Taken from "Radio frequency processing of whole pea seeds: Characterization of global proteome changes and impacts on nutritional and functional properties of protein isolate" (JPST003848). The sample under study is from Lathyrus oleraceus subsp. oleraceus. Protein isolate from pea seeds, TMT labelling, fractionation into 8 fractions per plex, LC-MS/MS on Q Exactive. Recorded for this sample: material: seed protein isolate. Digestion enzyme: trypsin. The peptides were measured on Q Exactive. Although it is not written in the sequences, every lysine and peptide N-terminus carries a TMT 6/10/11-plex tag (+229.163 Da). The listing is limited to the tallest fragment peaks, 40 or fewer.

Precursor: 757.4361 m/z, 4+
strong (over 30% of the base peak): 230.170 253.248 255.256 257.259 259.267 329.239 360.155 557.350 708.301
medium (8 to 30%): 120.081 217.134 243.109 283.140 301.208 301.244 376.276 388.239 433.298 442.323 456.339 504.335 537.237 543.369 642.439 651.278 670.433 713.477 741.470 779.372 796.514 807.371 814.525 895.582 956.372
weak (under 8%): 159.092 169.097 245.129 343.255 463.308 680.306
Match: LLSVATVLPAVNQVEM(+15.99)NLAWQQK
Confidence in the match: fairly confident
Next best: n/a
Chemical formula: C131[13C]8H230N32[15N]2O38S; Backbone bonds with an ion: 8 of 22; Neutral mass: 3025.715 Da
Peaks accounted for: y1 at 376.276, y2 at 504.335, b1 at 343.255, b2 at 456.339, b3 at 543.369, b4 at 642.439, b5 at 713.477, b6 at 814.525, b6-H2O at 796.514, b7-H2O at 895.582, Imm-W at 159.092, intact tag at 230.170